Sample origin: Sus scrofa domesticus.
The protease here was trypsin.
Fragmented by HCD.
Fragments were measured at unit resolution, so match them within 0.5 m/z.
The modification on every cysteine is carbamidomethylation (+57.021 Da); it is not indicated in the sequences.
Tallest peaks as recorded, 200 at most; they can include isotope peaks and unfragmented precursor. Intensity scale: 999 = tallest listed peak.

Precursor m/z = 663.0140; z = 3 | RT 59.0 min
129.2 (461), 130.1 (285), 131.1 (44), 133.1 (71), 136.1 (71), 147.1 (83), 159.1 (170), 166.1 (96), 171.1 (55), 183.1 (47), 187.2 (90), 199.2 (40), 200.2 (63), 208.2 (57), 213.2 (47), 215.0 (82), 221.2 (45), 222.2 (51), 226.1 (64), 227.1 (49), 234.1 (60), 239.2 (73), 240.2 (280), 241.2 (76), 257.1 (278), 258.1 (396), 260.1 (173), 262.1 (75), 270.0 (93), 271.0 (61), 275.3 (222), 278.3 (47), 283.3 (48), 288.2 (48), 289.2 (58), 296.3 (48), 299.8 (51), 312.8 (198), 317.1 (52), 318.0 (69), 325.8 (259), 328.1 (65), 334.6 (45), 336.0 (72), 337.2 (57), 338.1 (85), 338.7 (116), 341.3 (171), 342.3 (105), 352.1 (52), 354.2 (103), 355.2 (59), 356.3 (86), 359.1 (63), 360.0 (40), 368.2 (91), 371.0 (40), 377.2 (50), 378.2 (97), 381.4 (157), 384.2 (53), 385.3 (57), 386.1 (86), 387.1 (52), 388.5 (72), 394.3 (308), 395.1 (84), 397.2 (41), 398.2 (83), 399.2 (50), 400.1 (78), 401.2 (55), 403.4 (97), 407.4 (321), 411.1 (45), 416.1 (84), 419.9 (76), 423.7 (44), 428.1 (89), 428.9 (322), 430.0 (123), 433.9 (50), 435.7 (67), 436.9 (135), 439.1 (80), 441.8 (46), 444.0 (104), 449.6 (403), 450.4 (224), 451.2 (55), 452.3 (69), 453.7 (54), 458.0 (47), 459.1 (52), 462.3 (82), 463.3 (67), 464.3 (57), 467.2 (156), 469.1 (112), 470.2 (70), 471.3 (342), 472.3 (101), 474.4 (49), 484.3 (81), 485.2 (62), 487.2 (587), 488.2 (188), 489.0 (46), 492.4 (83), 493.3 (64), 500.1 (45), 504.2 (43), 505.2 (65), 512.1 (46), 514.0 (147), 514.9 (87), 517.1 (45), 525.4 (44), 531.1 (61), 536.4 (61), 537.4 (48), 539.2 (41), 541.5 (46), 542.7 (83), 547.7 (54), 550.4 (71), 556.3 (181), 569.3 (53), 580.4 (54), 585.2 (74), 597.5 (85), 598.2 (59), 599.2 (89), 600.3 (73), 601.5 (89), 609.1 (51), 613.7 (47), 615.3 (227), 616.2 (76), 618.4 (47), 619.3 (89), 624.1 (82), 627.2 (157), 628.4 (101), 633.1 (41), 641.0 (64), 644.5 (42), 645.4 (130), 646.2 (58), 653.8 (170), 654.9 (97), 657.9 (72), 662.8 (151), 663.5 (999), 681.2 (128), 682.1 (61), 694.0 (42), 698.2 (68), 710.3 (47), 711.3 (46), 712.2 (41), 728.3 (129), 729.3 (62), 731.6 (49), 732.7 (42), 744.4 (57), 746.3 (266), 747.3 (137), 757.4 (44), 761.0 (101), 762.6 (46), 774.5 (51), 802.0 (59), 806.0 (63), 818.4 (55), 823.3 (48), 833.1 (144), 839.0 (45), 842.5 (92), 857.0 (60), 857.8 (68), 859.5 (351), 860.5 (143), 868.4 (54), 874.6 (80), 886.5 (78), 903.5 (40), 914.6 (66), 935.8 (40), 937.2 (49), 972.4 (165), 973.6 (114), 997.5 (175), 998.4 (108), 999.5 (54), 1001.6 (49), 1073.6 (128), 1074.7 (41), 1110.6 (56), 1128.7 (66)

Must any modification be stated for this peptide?
Yes. To report: cyclisation to pyroglutamate on the N-terminus.

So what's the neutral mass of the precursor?
It is 1986.020 Da, since (m/z − 1.00728) × 3 gives that value.

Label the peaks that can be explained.
487.2 [y4], 129.2 [y1-H2O], 859.5 [y7], 240.2 [b2], 257.1 [y2-H2O], 746.3 [y6], 615.3 [y5], 275.3 [y2], 488.2 [y4 13C], 159.1 [immonium W], 972.4 [y8], 627.2 [b5], 467.2 [b4], 860.5 [y7 13C], 747.3 [y6 13C], 1073.6 [y9], 973.6 [y8 13C], 354.2 [b3], 761.0 [y12^2+], 147.1 [y1], 874.6 [y14^2+], 616.2 [y5 13C], 914.6 [b7], 1128.7 [b9], 857.0 [b14^2+], 710.3 [b6-H2O], 1074.7 [y9 13C]

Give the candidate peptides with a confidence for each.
{"[-17.0265]-QKNLCTWTILMKPDQK": "very strong, 99%"}